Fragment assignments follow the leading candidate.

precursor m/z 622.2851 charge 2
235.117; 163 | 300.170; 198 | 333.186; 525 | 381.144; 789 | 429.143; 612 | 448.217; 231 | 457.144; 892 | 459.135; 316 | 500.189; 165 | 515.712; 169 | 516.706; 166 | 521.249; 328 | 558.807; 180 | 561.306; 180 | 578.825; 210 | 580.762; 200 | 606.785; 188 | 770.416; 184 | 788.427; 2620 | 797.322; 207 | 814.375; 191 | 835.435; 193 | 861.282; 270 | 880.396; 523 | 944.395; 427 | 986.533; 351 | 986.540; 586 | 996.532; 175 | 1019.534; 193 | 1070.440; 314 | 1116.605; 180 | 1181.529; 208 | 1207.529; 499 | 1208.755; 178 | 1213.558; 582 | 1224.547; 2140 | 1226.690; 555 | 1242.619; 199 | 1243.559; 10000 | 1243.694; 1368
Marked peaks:
y4 521.25
y6 797.32
y7 944.40
b2 300.17
y7-CH4SO 880.40
p 1243.56
Peptide: IWFM[Oxidation]EMNTR
Estimated confidence: fairly high, 85%
Modified residues: oxidation on M4 | Molecular formula: C55H82N14O15S2 | Precursor error: +2.5 ppm | Intensity explained: 42% | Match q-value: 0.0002 | Measured neutral mass: 1242.556 Da

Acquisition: Sample from Caulobacter vibrioides NA1000. Digestion: trypsin. The data come from timsTOF Pro.